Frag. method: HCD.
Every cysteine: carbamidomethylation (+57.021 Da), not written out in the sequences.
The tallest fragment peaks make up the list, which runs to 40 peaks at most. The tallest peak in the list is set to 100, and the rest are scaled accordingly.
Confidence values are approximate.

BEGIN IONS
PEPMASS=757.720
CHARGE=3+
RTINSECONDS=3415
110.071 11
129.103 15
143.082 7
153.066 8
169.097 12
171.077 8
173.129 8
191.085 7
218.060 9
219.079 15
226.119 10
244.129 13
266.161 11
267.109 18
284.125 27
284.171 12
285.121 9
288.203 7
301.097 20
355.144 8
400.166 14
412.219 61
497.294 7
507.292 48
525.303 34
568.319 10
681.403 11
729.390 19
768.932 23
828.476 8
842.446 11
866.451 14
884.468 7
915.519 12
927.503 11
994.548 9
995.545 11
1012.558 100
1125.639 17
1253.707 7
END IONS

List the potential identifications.
* GCTVSMVPADKLPSFLANVHK, probability 90%

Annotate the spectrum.
110.07	imm. H
129.10	y1-H2O
169.10	internal PA
191.09	internal SM-CO
218.06	b2
219.08	internal SM
244.13	internal DK
266.16	y2-H2O
284.13	internal PAD
284.17	y2
301.10	b3-H2O
400.17	b4-H2O
412.22	internal PADK
525.30	internal PADKL
568.32	y5
681.40	y6
768.93	y14++
828.48	y7
915.52	y8
927.50	y17++
994.55	y9-H2O
995.55	y9-NH3
1012.56	y9
1125.64	y10

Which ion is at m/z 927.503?
m/z 927.503 is due to y17++, that is, the last 17 residues (SMVPADKLPSFLANVHK), charge 2+.

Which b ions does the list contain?
b2.

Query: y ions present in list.
y2, y5, y6, y7, y8, y9, y10, y14 and y17.